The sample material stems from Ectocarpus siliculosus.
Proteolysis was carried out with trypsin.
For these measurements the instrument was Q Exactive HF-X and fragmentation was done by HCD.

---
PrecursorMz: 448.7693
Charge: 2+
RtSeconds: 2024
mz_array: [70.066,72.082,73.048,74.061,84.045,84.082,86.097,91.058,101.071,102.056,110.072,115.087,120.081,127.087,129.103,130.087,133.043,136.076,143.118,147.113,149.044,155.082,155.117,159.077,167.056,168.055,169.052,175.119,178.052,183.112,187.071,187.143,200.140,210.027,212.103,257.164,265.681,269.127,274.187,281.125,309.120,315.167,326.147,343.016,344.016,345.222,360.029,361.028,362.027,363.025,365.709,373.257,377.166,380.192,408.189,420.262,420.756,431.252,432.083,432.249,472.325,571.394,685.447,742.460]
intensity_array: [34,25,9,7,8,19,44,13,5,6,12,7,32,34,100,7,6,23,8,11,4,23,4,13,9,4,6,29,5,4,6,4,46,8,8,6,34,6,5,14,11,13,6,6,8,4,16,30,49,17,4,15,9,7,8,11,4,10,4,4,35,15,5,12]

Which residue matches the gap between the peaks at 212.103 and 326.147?
The match is asparagine (N): gap 114.044, residue mass 114.043.

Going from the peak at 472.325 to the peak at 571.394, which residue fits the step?
Between the peaks lies a gap of 99.069, matching valine (V), for which the residue mass is 99.068.

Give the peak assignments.
Imm-P	70.066
Imm-V	72.082
a2	127.087
b2	155.082
y1	175.119
b3	212.103
y2-NH3	257.164
internal-PGN	269.127
y2	274.187
b4-NH3	309.120
b4	326.147
y3	373.257
b5-NH3	408.189
y8++	420.262
y4	472.325
y5	571.394
y7	742.460

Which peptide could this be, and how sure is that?
  GPGNVVVVR, confident, 99%

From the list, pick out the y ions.
y1, y2, y3, y4, y5, y7 and y8.